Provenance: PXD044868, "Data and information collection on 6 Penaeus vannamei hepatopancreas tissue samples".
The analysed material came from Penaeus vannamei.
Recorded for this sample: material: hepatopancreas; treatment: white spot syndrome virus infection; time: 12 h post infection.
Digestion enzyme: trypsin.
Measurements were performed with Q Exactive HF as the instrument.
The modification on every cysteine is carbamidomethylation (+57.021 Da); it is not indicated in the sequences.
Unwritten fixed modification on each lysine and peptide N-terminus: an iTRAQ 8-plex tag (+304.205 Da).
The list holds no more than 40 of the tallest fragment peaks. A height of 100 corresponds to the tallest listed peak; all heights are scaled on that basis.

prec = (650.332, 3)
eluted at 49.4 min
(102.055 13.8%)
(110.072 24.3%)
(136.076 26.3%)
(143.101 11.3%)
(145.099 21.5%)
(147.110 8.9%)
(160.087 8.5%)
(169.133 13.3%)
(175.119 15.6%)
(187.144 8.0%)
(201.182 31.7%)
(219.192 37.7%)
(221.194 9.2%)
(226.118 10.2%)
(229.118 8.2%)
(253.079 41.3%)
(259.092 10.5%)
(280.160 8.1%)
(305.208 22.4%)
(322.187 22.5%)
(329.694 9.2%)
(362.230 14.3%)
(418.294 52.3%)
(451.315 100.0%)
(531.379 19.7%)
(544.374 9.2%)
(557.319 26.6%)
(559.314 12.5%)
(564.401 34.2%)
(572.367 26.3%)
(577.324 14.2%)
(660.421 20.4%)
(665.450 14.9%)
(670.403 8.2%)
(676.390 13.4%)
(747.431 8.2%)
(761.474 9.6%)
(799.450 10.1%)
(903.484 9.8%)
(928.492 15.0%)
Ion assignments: 175.119 (y1); 322.187 (y2); 362.230 (b1); 572.367 (b3); 544.374 (a3); 136.076 (immonium Y)
Assignment: GPLPVGYM[+15.9949]VYDDFR
Confidence: 90%
Other candidates: -
Modifications: oxidation on M8; Formula: C83[13C]7H133N20[15N]O25S; Calculated mass: 1947.9707 Da; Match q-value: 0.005; Observed mass: 1947.974 Da
Further peaks fit a co-eluting peptide: NASVASSVEELPVWR, charge 3, m/z 650.02; its peaks: 557.319 (y4); 577.324 (b3); 670.403 (y5); 676.390 (b4); 747.431 (b5); 799.450 (y6); 928.492 (y7)